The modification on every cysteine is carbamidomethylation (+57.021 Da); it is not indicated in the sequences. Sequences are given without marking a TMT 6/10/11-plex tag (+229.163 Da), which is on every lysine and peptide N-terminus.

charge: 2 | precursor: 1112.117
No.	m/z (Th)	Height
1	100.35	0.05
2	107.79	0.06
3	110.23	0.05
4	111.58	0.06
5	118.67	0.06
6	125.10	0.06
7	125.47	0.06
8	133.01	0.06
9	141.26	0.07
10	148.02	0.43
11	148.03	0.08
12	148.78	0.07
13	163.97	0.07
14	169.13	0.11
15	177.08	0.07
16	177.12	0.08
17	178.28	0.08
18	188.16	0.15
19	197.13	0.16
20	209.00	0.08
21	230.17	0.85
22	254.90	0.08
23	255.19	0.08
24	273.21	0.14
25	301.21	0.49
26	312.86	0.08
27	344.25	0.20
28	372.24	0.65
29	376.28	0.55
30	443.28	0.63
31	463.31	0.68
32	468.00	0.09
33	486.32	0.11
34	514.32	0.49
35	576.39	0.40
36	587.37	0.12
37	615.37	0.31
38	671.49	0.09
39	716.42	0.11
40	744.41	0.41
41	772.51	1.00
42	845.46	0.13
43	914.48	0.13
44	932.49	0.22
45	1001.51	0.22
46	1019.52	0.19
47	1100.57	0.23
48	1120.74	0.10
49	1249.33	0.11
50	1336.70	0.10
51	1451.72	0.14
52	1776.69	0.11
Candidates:
1) AAAATETSSVFADPVISK (very high, 99%)
Modifications: only the fixed ones; Chemical formula: C93[13C]8H165N21[15N]2O32; Monoisotopic mass: 2222.2200 Da; Bond coverage: 14 of 17; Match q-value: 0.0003; Protein: Small ribosomal subunit protein uS7m (Mrps7, Q80X85); Taxon: Mus musculus; Precursor neutral mass: 2222.219 Da
Ions assigned:
772.51 y5
230.17 whole tag
463.31 y2
372.24 b2
443.28 b3
376.28 y1
301.21 b1
514.32 b4
744.41 b6
576.39 y3
615.37 b5
1100.57 b10-H2O
932.49 b8
1001.51 b9-H2O
344.25 a2
1019.52 b9
197.13 internal PV
273.21 a1
1451.72 b13
914.48 b8-H2O
845.46 b7
587.37 a5
486.32 a4
169.13 internal PV-CO
1336.70 b12

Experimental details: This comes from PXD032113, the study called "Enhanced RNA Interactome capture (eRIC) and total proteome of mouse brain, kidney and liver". This one is from Mus musculus. Organ cryosections UV-crosslinked (254 nm) or not, lysed, poly(A) RNPs captured on LNA2.T beads and RNase-eluted; SP3 digestion, TMT10plex labelling, high-pH fractionation; nano-LC C18 on Orbitrap Fusion Lumos, positive DDA. Recorded for this sample: strain: C57BL/6J; genotype: wild type. Proteolytic enzyme: trypsin. Acquired on Orbitrap Fusion Lumos.